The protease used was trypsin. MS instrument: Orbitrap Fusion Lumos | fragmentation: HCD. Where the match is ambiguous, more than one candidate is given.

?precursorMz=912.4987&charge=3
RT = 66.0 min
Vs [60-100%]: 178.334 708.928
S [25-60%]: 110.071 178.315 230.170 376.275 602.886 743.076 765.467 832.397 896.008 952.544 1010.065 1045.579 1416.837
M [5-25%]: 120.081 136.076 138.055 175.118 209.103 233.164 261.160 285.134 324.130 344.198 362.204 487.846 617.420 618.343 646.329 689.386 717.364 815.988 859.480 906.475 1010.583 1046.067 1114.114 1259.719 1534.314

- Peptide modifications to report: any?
  Yes, it bears carbamidomethylation on C9, a TMT 6/10/11-plex tag on K16 and a TMT 6/10/11-plex tag on K19.

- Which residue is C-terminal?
  Lysine, written K.

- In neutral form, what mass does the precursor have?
  Neutral mass: 2734.474 Da; formula: (m/z − 1.00728) × 3.

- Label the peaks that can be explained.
  110.071: immonium H
120.081: immonium F
209.103: int HA
230.170: whole tag
233.164: a2
261.160: b2
285.134: int FH
324.130: int HAD
344.198: b3-H2O
362.204: b3
376.275: y1
487.846: y4^2
602.886: y6^2
617.420: y3
618.343: a5
646.329: b5
708.928: y8^2
717.364: b6
765.467: y9^2
815.988: y10^2
832.397: b7
896.008: y11^2
952.544: y12^2
1010.065: y13^2
1045.579: y14^2
1114.114: y15^2
1416.837: y8

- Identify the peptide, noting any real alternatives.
  LFTFHADIC(+57.02)TLPDTEK(+229.16)QIK(+229.16)
Est. probability: 0.99

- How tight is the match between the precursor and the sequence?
  Compared with the calculated m/z (912.4996), the error amounts to -1.0 ppm.

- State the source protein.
  Albumin (ALB, P02769, Bos taurus), residues 529 to 547.

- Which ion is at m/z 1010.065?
  The annotation at m/z 1010.065 is y13^2, which stands for the last 13 residues (DICTLPDTEKQIK), charge 2+.

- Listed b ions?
  b2, b3, b5, b6 and b7.